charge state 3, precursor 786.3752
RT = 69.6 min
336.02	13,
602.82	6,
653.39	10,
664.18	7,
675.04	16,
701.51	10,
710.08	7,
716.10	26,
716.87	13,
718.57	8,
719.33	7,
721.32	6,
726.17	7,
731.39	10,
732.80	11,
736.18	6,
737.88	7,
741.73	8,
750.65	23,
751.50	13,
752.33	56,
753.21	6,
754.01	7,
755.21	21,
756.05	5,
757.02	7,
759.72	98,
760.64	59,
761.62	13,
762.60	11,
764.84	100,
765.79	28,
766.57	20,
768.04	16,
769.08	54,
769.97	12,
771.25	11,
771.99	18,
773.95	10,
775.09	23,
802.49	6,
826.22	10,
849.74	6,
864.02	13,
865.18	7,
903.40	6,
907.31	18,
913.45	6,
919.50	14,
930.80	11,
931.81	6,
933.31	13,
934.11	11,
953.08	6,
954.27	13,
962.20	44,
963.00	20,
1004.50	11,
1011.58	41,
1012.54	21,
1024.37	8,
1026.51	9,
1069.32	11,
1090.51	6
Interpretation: (cam)-YDVGGGERFDSLTDLVEHYK 0.25; YD(cam)VGGGERFDSLTDLVEHYK 0.10
The doubt is over which residue is modified.
Assigned peaks, taking the likeliest candidate: 903.40 -> y7, 1004.50 -> y8, 602.82 -> y10^2+, 933.31 -> y16^2+, 962.20 -> y17^2+, 1011.58 -> y18^2+, 1069.32 -> y19^2+, 336.02 -> b2, 953.08 -> y17-18^2+

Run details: Digestion protease: trypsin. Ion dissociation was performed by CID. Expect fragment mass errors of up to 0.5 m/z.